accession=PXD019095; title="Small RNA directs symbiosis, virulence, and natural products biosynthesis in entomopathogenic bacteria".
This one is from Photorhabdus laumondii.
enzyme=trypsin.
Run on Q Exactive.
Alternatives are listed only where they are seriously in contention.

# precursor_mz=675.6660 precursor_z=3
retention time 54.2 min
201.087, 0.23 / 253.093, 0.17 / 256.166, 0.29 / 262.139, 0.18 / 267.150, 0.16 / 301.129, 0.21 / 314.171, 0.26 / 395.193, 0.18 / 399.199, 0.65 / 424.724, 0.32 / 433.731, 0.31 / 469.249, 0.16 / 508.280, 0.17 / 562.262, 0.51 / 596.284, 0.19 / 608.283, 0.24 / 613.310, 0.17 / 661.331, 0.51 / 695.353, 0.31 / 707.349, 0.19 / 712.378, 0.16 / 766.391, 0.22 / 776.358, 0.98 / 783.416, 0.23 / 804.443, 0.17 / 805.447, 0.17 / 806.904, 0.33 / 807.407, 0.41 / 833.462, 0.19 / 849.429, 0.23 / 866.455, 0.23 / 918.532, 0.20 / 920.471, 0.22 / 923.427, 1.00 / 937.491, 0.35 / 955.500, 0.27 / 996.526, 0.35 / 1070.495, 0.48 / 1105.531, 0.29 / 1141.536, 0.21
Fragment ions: 262.139: y2 +DK | 399.199: y3 +H | 562.262: y4 +Y | 661.331: y5 +V | 776.358: y6 +D | 923.427: y7 +F | 1070.495: y8 +F | 1141.536: y9 +A | 613.310: b5 | 712.378: b6 +V | 783.416: b7 +A | 955.500: b9 +TA | 596.284: b5-NH3 | 695.353: b6-NH3 | 766.391: b7-NH3 | 866.455: b8-H2O | 433.731: b8-H2O(2+) | 937.491: b9-H2O | 469.249: b9-H2O(2+) | 253.093: int HD | 301.129: int HY
Best candidate: QLAHYVATAFFDVYHDK (99%)
Mods: none | Molecular formula: C96H133N23O26 | Theoretical neutral mass: 2023.9792 Da | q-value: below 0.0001 | Observed mass: 2023.976 Da | Residues whose order the peaks leave open: Q1-Y5, D16-K17